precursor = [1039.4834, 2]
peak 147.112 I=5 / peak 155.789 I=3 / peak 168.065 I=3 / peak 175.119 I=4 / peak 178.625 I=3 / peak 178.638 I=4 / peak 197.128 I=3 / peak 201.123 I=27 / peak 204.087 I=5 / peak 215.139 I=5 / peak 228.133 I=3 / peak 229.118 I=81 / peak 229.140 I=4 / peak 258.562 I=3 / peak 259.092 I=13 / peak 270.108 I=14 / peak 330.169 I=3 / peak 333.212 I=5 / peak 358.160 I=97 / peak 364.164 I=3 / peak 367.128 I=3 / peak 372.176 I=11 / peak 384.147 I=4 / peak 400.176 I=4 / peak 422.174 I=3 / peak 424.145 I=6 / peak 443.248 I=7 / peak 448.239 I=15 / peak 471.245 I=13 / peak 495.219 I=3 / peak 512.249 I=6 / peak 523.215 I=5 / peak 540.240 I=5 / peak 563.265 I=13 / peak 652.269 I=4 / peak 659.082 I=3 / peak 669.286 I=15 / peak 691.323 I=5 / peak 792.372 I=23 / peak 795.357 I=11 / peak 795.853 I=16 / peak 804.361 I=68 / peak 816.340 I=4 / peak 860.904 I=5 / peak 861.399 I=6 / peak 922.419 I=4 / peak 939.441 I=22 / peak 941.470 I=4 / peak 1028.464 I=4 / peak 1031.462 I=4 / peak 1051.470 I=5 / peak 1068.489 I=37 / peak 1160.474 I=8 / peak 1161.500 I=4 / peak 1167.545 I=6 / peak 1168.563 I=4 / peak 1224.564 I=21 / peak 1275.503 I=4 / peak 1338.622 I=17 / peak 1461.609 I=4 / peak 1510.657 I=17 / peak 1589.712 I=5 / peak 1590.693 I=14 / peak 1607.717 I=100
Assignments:
y1 +K	147.112
y3 +SV	333.212
y4 +D	448.239
y5 +D	563.265
y6 +Q	691.323
y7 +T	792.372
y8 +F	939.441
y9 +E	1068.489
y10 +V	1167.545
y11 +G	1224.564
y12 +N	1338.622
y14 +GD	1510.657
y15 +P	1607.717
y15^2+	804.361
y16^2+ +L	860.904
b2 +VE	229.118
b3 +E	358.160
b4 +L	471.245
y8-NH3	922.419
y15-H2O	1589.712
y15-NH3	1590.693
y15-H2O^2+	795.357
y15-NH3^2+	795.853
a2	201.123
a3	330.169
a4	443.248
internal EE	259.092
internal PGD	270.108
internal EEL	372.176
internal PGDN	384.147
internal PGDNGV	540.240
y16^2+ isotope	861.399
Assignment: VEELPGDNGVEFTQDDSVK [firm]
Modified residues: none | Chemical formula: C88H136N22O36 | Precursor error: +1.7 ppm | Bond coverage: 15 of 18 | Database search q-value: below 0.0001 | Measured neutral mass: 2076.952 Da

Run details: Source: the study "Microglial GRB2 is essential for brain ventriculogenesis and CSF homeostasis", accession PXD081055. The biological material was derived from Mus musculus. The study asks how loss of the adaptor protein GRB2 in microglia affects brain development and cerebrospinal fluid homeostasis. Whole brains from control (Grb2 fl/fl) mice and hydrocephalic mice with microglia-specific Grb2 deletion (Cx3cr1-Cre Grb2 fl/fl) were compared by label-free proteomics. Recorded for this sample: material: whole brain; genotype: wild type (Grb2 fl/fl control). Protease used: trypsin. Data were collected with HCD fragmentation on Q Exactive Plus.